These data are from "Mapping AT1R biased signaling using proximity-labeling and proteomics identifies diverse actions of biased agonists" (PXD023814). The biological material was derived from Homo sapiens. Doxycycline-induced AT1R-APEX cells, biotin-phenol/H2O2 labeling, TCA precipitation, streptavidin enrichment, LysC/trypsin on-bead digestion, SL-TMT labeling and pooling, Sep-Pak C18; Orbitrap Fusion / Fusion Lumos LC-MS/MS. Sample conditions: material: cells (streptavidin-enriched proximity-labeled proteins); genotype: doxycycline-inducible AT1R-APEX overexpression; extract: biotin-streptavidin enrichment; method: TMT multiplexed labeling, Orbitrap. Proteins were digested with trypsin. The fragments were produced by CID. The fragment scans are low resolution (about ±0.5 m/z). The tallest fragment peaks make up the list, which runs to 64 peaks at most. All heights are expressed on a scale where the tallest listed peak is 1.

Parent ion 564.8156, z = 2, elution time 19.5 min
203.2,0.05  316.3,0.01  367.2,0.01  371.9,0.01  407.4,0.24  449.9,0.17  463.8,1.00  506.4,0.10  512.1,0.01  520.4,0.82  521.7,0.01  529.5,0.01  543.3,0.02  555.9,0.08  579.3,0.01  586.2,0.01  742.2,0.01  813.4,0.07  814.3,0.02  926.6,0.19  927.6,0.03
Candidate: [TMT6plex]-HPDYAILA (confident, 99%)
Modifications: a TMT 6/10/11-plex tag on the N-terminus
Elemental formula: C50[13C]4H82N11[15N]O14
Calculated monoisotopic mass: 1127.6178 Da
Error: -1.0 ppm
Explained intensity: 87%
Cleavages seen: 5 of 7
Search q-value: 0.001
Taxon: Homo sapiens
Peptide ends: one end was not made by the enzyme
Labelled peaks:
  203.2 y2
  316.3 y3
  367.2 b1
  579.3 b3
  813.4 b5
  407.4 b5++
  926.6 b6
  463.8 b6++
  520.4 b7++
  555.9 precursor-H2O++
  814.3 b5 isotope
  927.6 b6 isotope